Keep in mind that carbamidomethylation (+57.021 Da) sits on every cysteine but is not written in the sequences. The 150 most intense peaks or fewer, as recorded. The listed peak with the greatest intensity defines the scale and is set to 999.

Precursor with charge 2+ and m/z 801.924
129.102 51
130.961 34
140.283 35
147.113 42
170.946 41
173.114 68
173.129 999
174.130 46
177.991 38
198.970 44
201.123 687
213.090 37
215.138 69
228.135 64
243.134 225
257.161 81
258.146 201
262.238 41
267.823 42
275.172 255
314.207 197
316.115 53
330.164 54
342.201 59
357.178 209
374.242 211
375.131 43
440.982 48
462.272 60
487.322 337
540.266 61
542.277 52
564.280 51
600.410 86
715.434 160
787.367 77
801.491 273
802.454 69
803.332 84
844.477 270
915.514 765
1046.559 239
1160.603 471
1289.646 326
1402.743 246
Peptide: TVLENMAEDILVQK - 99%
Modified residues: none
Molecular formula: C69H119N17O24S
Explained intensity: 85%
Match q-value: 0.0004
Protein: Uncharacterized protein LOC113493451 (LOC113493451, A0A7E5VG26)
Measured neutral mass: 1601.833 Da
Annotated peaks:
- y1-H2O, 129.10
- y1, 147.11
- a2, 173.13
- a2 iso1, 174.13
- b2, 201.12
- internal-LE-CO, 215.14
- internal-VQ, 228.14
- internal-LE, 243.13
- y2-H2O, 257.16
- y2-NH3, 258.15
- y2, 275.17
- b3, 314.21
- internal-AED, 316.12
- internal-VLE, 342.20
- internal-LEN, 357.18
- y3, 374.24
- internal-ENM, 375.13
- y4, 487.32
- b5-NH3, 540.27
- y5, 600.41
- y6, 715.43
- y7, 844.48
- y8, 915.51
- y9, 1046.56
- y10, 1160.60
- y11, 1289.65
- y12, 1402.74

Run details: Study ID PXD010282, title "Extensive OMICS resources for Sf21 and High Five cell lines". Organisms in this study: Spodoptera frugiperda and Trichoplusia ni. The protein sample was treated with trypsin for digestion. Multiply charged fragments may be listed at their singly charged m/z, since the data were charge-deconvoluted.